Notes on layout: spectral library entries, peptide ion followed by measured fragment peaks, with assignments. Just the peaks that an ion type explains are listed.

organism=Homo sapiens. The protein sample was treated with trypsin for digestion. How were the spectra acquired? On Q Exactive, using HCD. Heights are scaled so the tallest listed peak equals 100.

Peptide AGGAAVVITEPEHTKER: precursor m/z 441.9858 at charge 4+
101.071 30 a2
102.055 33 Imm-E
110.072 95 Imm-H
175.118 54 y1
186.087 20 b3
257.124 23 b4
328.160 29 b5
335.684 28 y5^2
427.234 32 b6
448.733 100 y7^2
504.247 20 y8-H2O^2
533.301 20 y4
670.360 29 y5
896.461 57 y7
Reliability: secure, 99%

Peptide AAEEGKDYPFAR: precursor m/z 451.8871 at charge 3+
102.055 43 Imm-E
115.087 38 a2
120.081 100 Imm-F
136.076 67 Imm-Y
143.081 22 b2
158.092 14 y1-NH3
175.119 66 y1
246.157 14 y2
272.124 14 b3
490.277 40 y4
653.339 22 y5
768.368 24 y6
Reliability: secure, 99%